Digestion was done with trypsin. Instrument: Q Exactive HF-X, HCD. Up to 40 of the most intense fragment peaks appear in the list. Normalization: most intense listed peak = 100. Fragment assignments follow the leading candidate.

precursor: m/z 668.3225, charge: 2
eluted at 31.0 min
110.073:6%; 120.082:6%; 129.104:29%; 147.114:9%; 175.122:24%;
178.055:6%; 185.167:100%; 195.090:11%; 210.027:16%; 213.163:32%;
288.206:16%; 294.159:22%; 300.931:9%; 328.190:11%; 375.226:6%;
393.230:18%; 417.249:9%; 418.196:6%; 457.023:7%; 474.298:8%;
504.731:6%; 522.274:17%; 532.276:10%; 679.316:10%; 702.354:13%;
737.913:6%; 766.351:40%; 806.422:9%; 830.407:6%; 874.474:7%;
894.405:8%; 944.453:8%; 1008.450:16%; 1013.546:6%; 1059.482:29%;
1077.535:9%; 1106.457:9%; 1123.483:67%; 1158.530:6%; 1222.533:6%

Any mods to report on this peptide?
Yes. Reportable: oxidation on M7.

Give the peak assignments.
175.12 -> y1 +R, 288.21 -> y2 +L, 417.25 -> y3 +E, 532.28 -> y4 +D, 679.32 -> y5 +M(ox), 766.35 -> y6 +S, 894.41 -> y7 +Q, 1008.45 -> y8 +N, 504.73 -> y8++, 1123.48 -> y9 +D, 1222.53 -> y10 +V, 213.16 -> b2 +IV, 328.19 -> b3 +D, 702.35 -> y6-CH4SO, 830.41 -> y7-CH4SO, 944.45 -> y8-CH4SO, 1059.48 -> y9-CH4SO, 1106.46 -> y9-NH3, 185.17 -> a2

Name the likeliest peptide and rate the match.
IVDNQSM(ox)DELR
Posterior probability: 99%
Other contenders: n/a